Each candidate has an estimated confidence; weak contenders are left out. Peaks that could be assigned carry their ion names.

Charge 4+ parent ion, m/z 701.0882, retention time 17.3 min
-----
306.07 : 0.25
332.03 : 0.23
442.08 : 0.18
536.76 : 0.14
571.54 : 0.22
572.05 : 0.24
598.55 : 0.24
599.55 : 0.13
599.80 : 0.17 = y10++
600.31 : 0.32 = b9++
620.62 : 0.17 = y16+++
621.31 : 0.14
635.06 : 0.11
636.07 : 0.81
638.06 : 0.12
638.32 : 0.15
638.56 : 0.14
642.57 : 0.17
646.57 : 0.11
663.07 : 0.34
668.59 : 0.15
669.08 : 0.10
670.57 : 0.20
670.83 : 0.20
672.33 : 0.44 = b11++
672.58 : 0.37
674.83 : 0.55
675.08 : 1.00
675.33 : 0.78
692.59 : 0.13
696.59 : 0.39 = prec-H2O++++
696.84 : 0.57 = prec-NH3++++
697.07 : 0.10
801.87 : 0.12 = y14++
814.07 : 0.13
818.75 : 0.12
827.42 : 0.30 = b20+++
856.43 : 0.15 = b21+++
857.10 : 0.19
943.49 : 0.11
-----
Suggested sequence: DWRKNIEEKSGMEGRKKMFESES
Estimated confidence: 0.90
Also possible: -
Formula: C118H189N35O40S2 | Monoisotopic mass: 2800.3272 Da | Matched intensity: 25% | Bond coverage: 6 of 22 | Protein match: Troponin I, fast skeletal muscle (Tnni2, P13412) | Protein's organism: Mus musculus | Precursor neutral mass: 2800.324 Da | Order taken from the database: D1-E7, E8-K9, S10-G11, M12-E13, G14-E20, E22-S23

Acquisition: The sample was sourced from Mus musculus. The samples were not digested with a protease. Spectrometer: timsTOF HT.